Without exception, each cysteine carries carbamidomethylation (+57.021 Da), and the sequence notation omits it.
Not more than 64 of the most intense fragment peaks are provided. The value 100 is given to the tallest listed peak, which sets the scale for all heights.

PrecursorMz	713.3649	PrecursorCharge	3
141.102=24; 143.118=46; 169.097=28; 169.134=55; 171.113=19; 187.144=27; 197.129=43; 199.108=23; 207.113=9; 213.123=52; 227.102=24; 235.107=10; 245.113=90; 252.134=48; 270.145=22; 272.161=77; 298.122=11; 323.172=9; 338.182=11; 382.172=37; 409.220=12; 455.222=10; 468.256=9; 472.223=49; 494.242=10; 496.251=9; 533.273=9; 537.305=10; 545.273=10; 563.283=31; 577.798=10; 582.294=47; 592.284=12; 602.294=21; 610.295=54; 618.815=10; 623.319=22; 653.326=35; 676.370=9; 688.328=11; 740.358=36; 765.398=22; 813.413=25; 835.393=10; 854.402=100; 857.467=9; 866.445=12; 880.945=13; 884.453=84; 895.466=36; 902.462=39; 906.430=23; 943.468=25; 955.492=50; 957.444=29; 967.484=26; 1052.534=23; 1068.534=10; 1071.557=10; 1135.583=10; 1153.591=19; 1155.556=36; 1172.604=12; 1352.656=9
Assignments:
m/z 245.113: y2 +PE
m/z 382.172: y3 +H
m/z 582.294: y5 +SL
m/z 653.326: y6 +A
m/z 740.358: y7 +S
m/z 854.402: y8 +N
m/z 967.484: y9 +I
m/z 1068.534: y10 +T
m/z 618.815: y12(2+) +PA
m/z 227.102: b2 +EP
m/z 902.462: b8
m/z 610.295: y12-17(2+)
m/z 537.305: b5-18
m/z 813.413: b7-18
m/z 884.453: b8-18
m/z 1052.534: b10-18
m/z 1153.591: b11-18
m/z 199.108: a2
m/z 141.102: int. AP-28
m/z 169.097: int. AP
m/z 207.113: int. SF-28
m/z 235.107: int. SF
m/z 252.134: int. PAT-18
m/z 270.145: int. PAT
m/z 272.161: int. ASL
m/z 338.182: int. SLH
m/z 409.220: int. ASLH
Ranking:
- EPIKSFEAPATINSASLHPE | 99%
Molecular formula: C95H148N24O32
Share of listed intensity explained: 54%
Backbone bonds with an ion: 10 of 19
Species: Mus musculus
Precursor neutral mass: 2137.073 Da
Residues the ladder does not order: E1-P2, I3-A8, P9-A10, S16-L17, P19-E20

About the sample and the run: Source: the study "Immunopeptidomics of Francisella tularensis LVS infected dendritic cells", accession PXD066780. Digestion enzyme: none used. Analysis was carried out on Q Exactive.